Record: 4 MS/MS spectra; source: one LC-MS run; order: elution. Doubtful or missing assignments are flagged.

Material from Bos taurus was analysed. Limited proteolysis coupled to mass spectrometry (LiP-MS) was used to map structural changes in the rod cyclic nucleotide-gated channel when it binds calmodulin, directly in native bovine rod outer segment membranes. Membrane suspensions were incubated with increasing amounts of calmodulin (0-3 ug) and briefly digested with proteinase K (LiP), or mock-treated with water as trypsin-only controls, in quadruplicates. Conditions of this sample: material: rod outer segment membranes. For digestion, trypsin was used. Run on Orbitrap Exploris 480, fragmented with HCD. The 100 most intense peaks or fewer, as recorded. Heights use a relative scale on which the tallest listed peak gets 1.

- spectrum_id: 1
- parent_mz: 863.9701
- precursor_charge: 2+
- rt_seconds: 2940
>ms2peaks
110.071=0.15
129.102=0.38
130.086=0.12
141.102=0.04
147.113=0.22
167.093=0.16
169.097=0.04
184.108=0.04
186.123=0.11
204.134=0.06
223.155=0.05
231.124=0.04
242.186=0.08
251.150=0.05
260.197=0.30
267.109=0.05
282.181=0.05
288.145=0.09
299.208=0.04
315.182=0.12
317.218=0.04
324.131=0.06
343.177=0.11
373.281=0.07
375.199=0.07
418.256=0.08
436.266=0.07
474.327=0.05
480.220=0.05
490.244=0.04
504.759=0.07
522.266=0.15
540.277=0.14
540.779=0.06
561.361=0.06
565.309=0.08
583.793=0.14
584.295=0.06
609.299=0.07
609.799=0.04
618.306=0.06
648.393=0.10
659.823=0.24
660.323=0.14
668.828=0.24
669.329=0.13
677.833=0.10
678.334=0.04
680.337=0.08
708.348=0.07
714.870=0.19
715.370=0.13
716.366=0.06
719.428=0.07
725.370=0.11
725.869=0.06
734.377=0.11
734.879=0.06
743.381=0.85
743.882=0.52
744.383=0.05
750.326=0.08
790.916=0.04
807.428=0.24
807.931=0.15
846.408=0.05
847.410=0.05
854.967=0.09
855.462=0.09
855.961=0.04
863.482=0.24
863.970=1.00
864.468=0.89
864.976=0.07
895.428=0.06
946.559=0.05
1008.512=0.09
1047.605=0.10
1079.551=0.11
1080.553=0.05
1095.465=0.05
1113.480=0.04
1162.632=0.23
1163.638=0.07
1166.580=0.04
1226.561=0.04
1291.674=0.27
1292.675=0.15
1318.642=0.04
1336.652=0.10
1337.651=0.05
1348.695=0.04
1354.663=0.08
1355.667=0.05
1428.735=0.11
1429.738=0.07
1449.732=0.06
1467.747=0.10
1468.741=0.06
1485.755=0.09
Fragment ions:
110.071	Imm-H
129.102	y1-H2O
130.086	y1-NH3
147.113	y1
242.186	y2-H2O
260.197	y2
267.109	internal HE
282.181	b2-NH3
299.208	b2
373.281	y3
418.256	b3-H2O
436.266	b3
474.327	y4
504.759	b8²⁺
540.277	b9²⁺
540.779	b9²⁺ iso1
561.361	y5
565.309	b4
583.793	b10²⁺
584.295	b10²⁺ iso1
618.306	b11-H2O²⁺
648.393	y6
668.828	b12-H2O²⁺
669.329	b12-H2O²⁺ iso1
677.833	b12²⁺
678.334	b12²⁺ iso1
680.337	b5
714.870	y13²⁺
715.370	y13²⁺ iso1
719.428	y7
725.370	b13-H2O²⁺
725.869	b13-H2O²⁺ iso1
734.377	b13²⁺
734.879	b13²⁺ iso1
790.916	b14²⁺
807.428	y14²⁺
807.931	y14²⁺ iso1
854.967	parent-H2O²⁺
855.462	parent-H2O²⁺ iso1
855.961	parent-H2O²⁺ iso2
863.970	parent²⁺
864.468	parent²⁺ iso1
864.976	parent²⁺ iso2
895.428	b7
946.559	y9
1008.512	b8
1047.605	y10
1079.551	b9
1080.553	b9 iso1
1162.632	y11
1163.638	y11 iso1
1166.580	b10
1291.674	y12
1292.675	y12 iso1
1336.652	b12-H2O
1337.651	b12-H2O iso1
1354.663	b12
1355.667	b12 iso1
1428.735	y13
1429.738	y13 iso1
1449.732	b13-H2O
1467.747	b13
1468.741	b13 iso1
Likeliest peptide: IK[+57.0215]HEDTNLASSTIIK 0.40; or IKH[+57.0215]EDTNLASSTIIK 0.25; or [+57.0215]-IKHEDTNLASSTIIK 0.10
Neutral mass: 1725.926 Da

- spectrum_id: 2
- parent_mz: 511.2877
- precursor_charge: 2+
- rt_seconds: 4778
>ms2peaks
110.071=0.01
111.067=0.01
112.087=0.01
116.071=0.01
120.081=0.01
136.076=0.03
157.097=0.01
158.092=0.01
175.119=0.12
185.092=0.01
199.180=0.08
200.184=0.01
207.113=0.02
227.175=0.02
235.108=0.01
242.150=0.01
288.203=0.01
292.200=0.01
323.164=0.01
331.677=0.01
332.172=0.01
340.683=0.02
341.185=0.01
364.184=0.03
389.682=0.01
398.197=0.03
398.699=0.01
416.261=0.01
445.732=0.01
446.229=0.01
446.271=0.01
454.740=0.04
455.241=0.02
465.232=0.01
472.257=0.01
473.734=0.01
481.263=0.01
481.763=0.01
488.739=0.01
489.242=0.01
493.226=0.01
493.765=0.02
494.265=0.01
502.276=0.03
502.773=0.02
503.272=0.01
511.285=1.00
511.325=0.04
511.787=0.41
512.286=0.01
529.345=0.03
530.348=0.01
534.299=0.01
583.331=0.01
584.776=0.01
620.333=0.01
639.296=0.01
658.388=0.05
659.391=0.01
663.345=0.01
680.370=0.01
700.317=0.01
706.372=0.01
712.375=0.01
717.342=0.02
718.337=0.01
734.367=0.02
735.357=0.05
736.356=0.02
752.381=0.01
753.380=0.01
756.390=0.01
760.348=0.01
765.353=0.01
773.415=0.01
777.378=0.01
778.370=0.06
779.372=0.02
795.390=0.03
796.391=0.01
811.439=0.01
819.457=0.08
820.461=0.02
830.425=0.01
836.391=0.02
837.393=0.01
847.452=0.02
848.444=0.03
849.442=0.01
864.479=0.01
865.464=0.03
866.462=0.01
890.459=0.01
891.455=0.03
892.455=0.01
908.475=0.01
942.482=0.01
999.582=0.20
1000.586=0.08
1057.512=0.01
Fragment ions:
112.087	Imm-R-NH3
158.092	y1-NH3
175.119	y1
199.180	a2
200.184	a2 iso1
227.175	b2
242.150	internal LQ
288.203	y2
364.184	b3
398.197	y6²⁺
398.699	y6²⁺ iso1
416.261	y3
454.740	y7²⁺
455.241	y7²⁺ iso1
465.232	a4
493.226	b4
502.276	parent-H2O²⁺
502.773	parent-H2O²⁺ iso1
503.272	parent-H2O²⁺ iso2
511.285	parent²⁺
511.787	parent²⁺ iso1
512.286	parent²⁺ iso2
529.345	y4
530.348	y4 iso1
658.388	y5
659.391	y5 iso1
706.372	a6
717.342	b6-NH3
734.367	b6
777.378	y6-H2O
778.370	y6-NH3
779.372	y6-NH3 iso1
795.390	y6
796.391	y6 iso1
819.457	a7
820.461	a7 iso1
830.425	b7-NH3
847.452	b7
891.455	y7-NH3
892.455	y7-NH3 iso1
908.475	y7
Likeliest peptide: LLDELQLR with a sodium ion in place of a proton (+21.982 Da) (unlocalised) 0.90
Species: Bos taurus | Neutral mass: 1020.561 Da

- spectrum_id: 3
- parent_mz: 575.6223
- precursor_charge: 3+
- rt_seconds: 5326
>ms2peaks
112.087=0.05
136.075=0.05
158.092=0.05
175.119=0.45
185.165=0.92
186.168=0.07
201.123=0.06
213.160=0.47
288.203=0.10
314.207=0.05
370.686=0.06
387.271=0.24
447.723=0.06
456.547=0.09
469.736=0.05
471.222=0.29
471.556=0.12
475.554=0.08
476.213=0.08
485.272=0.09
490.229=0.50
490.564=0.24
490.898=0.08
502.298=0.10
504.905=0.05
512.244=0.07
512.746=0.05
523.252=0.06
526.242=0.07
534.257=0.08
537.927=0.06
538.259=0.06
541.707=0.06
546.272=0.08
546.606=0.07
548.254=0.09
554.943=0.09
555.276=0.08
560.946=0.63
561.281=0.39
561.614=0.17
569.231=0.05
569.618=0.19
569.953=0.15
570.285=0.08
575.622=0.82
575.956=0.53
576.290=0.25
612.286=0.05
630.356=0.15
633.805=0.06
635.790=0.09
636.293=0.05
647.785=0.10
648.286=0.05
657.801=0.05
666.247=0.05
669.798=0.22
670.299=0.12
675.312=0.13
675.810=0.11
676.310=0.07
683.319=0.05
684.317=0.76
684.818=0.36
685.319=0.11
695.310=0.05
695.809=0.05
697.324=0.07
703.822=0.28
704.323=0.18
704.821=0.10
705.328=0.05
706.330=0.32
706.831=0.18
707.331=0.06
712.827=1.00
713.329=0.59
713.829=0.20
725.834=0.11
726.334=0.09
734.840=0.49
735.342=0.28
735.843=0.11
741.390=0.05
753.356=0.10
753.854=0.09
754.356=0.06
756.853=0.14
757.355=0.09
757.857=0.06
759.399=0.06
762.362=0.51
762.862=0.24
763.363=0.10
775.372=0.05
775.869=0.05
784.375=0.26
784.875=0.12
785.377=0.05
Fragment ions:
112.087	Imm-R-NH3
136.075	Imm-Y
158.092	y1-NH3
175.119	y1
185.165	a2
186.168	a2 iso1
213.160	b2
288.203	y2
314.207	b3
387.271	y3
471.222	y12³⁺
471.556	y12³⁺ iso1
485.272	y4-NH3
502.298	y4
504.905	y13³⁺
537.927	y14³⁺
538.259	y14³⁺ iso1
569.618	parent-H2O³⁺
569.953	parent-H2O³⁺ iso1
570.285	parent-H2O³⁺ iso2
575.622	parent³⁺
575.956	parent³⁺ iso1
576.290	parent³⁺ iso2
630.356	y5
657.801	y11²⁺
697.324	y12-H2O²⁺
706.330	y12²⁺
706.831	y12²⁺ iso1
707.331	y12²⁺ iso2
756.853	y13²⁺
757.355	y13²⁺ iso1
757.857	y13²⁺ iso2
Likeliest peptide: LVTPGYVPTEQDVLR, carrying a calcium ion in place of two protons (+37.947 Da) at an undetermined site 0.90
Species: Bos taurus | Neutral mass: 1723.845 Da

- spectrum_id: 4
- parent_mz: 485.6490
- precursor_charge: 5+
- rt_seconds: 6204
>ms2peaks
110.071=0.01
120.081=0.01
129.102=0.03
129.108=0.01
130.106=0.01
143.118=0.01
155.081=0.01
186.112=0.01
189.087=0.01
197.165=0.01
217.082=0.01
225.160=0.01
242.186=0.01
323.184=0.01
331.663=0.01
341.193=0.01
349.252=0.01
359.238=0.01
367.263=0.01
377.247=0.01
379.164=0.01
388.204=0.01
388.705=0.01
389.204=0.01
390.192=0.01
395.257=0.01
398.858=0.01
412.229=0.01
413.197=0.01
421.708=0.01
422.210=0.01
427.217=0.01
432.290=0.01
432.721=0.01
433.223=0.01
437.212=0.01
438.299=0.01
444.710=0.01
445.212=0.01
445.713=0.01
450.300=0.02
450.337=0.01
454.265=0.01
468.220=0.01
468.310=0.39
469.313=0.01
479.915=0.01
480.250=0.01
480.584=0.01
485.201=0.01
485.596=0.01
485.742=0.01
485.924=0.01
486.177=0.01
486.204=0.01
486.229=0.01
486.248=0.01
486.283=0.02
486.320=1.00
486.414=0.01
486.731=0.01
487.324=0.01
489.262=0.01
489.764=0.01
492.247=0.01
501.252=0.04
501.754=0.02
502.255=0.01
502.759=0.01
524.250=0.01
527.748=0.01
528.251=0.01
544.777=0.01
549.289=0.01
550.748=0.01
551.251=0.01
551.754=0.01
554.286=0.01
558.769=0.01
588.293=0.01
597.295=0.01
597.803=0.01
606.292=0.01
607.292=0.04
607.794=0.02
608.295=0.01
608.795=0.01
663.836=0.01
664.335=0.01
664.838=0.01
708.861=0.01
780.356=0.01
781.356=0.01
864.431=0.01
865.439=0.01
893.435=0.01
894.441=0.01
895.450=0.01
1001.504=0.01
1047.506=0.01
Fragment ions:
110.071	Imm-H
129.102	y1-H2O
130.106	y1-H2O iso1
143.118	a2
323.184	y2-H2O
341.193	y2
412.229	y3
432.721	y7²⁺
433.223	y7²⁺ iso1
437.212	b4
480.250	y8-H2O²⁺
489.262	y8²⁺
489.764	y8²⁺ iso1
524.250	b10²⁺
544.777	y9-H2O²⁺
549.289	y4
588.293	y10-H2O²⁺
597.295	y10²⁺
708.861	y13-H2O²⁺
780.356	b7
781.356	b7 iso1
864.431	y7
865.439	a8
893.435	b8
894.441	b8 iso1
895.450	b8 iso2
1047.506	b10
Likeliest peptide: AVEHLDDLPGALSELSDLHAH[+57.0215]K 0.20; or AVEHLDDLPGALSELSDLH[+57.0215]AHK 0.15
Neutral mass: 2423.209 Da